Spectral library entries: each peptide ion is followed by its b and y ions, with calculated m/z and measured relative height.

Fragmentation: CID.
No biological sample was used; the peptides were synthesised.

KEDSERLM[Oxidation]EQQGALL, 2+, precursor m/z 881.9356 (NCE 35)
373.17 4 b3
501.30 2 y5
567.76 2 b9(2+)
589.25 3 b5
629.36 2 y6
631.79 2 b10(2+)
695.85 9 y12(2+)
724.33 7 b12(2+)
745.35 11 b6
758.40 3 y7
759.85 41 b13(2+)
816.39 100 b14(2+)
817.89 12 y14(2+)
858.43 7 b7
1005.47 8 b8
1018.52 2 y9
1134.51 8 b9
1174.62 5 y10
1262.57 9 b10
1390.70 10 y12
1505.73 2 y13
1634.77 1 y14

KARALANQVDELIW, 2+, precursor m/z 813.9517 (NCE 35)
318.18 3 y2
356.24 2 b3
427.28 2 b4
534.30 6 b10(2+)
540.36 7 b5
560.31 3 y4
598.82 6 b11(2+)
611.40 7 b6
655.36 42 b12(2+)
675.33 2 y5
711.91 100 b13(2+)
714.39 3 y12(2+)
725.44 9 b7
749.90 2 y13(2+)
774.40 2 y6
853.50 6 b8
902.46 2 y7
952.57 8 b9
1067.60 17 b10
1196.64 5 b11
1309.72 9 b12
1422.81 2 b13

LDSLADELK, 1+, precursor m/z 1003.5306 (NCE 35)
316.15 5 b3
389.24 9 y3
429.23 7 b4
500.27 4 b5
504.27 15 y4
575.30 11 y5
615.30 6 b6
688.39 6 y6
744.34 24 b7
775.42 100 y7
857.43 16 b8
890.45 5 y8

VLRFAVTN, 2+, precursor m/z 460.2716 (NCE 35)
133.06 13 y1
213.16 5 b2
234.11 60 y2
333.18 14 y3
343.72 3 b6(2+)
354.20 1 y6(2+)
369.26 15 b3
394.24 12 b7(2+)
404.21 30 y4
410.74 2 y7(2+)
516.33 4 b4
551.28 14 y5
587.37 27 b5
686.43 100 b6
707.38 17 y6
787.48 76 b7

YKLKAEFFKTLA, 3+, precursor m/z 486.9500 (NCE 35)
203.14 10 y2
267.18 4 b4(2+)
292.17 6 b2
302.69 2 b5(2+)
304.19 2 y3
363.71 8 y6(2+)
367.22 15 b6(2+)
405.25 4 b3
428.23 21 y7(2+)
432.28 19 y4
440.75 17 b7(2+)
463.75 8 y8(2+)
514.28 4 b8(2+)
527.80 19 y9(2+)
533.34 15 b4
578.33 100 b9(2+)
579.35 50 y5
604.38 19 b5
628.86 63 b10(2+)
685.40 73 b11(2+)
726.42 25 y6
733.42 10 b6
855.46 4 y7
880.49 8 b7
926.50 8 y8
1027.56 8 b8
1054.59 6 y9

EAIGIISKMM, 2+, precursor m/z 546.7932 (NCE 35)
201.09 8 b2
281.10 23 y2
314.17 8 b3
371.19 16 b4
390.21 2 y7(2+)
406.75 11 b8(2+)
409.19 20 y3
446.75 21 y8(2+)
472.27 10 b9(2+)
482.27 2 y9(2+)
484.28 35 b5
496.23 44 y4
597.36 16 b6
609.31 100 y5
684.39 22 b7
722.39 12 y6
779.42 38 y7
812.49 29 b8
892.50 11 y8
943.53 47 b9

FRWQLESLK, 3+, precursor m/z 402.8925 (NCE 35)
147.11 6 y1
238.64 3 y4(2+)
245.63 12 b3(2+)
260.20 3 y2
295.18 66 y5(2+)
304.18 29 b2
309.66 49 b4(2+)
347.23 49 y3
359.21 32 y6(2+)
366.20 40 b5(2+)
430.72 13 b6(2+)
452.25 40 y7(2+)
474.24 4 b7(2+)
476.27 100 y4
490.26 9 b3
530.30 15 y8(2+)
530.78 34 b8(2+)
589.36 63 y5
618.31 34 b4
717.41 2 y6
731.40 6 b5

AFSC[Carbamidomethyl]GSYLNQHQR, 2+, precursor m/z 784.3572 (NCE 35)
303.18 14 y2
306.14 2 b3
440.24 26 y3
466.18 2 b4
479.75 2 y7(2+)
523.20 6 b5
551.77 11 y9(2+)
568.30 34 y4
610.23 5 b6
631.79 26 y10(2+)
633.27 4 b11(2+)
675.30 100 y11(2+)
682.34 62 y5
697.30 4 b12(2+)
748.84 23 y12(2+)
773.29 5 b7
795.42 41 y6
886.38 5 b8
958.49 32 y7
1000.42 4 b9
1045.52 18 y8
1102.54 28 y9
1128.48 6 b10
1262.57 8 y10
1265.54 19 b11
1349.60 12 y11
1393.60 12 b12

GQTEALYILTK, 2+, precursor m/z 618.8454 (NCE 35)
186.09 12 b2
248.16 23 y2
287.14 11 b3
361.24 37 y3
375.74 1 y6(2+)
416.18 12 b4
474.33 37 y4
475.78 9 y8(2+)
487.21 12 b5
526.31 16 y9(2+)
590.33 11 y10(2+)
600.30 45 b6
637.39 66 y5
750.48 40 y6
763.36 19 b7
821.51 57 y7
876.45 29 b8
950.56 60 y8
989.53 35 b9
1051.60 100 y9
1090.58 13 b10